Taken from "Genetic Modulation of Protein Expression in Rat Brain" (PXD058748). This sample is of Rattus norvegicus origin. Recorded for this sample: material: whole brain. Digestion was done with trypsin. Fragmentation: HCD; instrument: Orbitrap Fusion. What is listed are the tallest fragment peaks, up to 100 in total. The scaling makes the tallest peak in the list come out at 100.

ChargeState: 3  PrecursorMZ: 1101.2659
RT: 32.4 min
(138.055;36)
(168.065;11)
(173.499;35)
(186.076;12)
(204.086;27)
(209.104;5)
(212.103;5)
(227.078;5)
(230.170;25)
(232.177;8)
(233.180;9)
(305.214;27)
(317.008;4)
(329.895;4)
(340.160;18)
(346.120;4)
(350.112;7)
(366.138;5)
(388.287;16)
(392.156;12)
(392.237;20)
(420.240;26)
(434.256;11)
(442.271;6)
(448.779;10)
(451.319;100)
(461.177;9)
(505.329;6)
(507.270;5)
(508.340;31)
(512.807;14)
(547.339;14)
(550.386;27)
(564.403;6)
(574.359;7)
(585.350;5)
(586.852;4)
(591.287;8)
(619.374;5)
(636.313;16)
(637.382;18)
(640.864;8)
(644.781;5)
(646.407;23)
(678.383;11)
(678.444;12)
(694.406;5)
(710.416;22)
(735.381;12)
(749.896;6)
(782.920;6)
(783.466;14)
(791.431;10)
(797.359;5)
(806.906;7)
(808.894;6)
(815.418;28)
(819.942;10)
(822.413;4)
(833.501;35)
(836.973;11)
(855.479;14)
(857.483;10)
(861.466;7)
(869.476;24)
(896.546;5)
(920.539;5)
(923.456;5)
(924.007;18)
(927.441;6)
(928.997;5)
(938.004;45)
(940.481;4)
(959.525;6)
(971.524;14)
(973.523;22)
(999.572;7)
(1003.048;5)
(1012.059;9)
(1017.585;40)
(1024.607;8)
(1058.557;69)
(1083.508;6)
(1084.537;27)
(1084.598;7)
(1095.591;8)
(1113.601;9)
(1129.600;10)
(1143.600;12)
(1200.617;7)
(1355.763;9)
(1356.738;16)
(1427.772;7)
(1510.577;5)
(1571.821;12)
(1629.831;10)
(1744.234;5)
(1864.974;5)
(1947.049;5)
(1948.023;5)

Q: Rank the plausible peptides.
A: [TMTpro]-DSEVSTK[TMTpro]PEGVHAPNQPSPVEGK[TMTpro] 99%

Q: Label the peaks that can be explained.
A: 451.319 (y1) | 938.004 (b12^2) | 1017.585 (y7) | 833.501 (y5) | 508.340 (y2) | 305.214 (intact tag) | 420.240 (b1) | 869.476 (b11^2) | 973.523 (b13^2) | 637.382 (y3) | 340.160 (int. PNQ) | 636.313 (b3) | 1356.738 (y10) | 735.381 (b4) | 678.383 (b7^2) | 819.942 (b10^2) | 791.431 (b9^2) | 1355.763 (b7) | 591.287 (int. PEGVHA) | 1095.591 (prec-NH3^3) | 999.572 (y7-H2O) | 1427.772 (y11) | 782.920 (y12^2) | 920.539 (y6) | 923.456 (b6) | 928.997 (b12-H2O^2) | 507.270 (b2) | 619.374 (y3-H2O) | 822.413 (b5)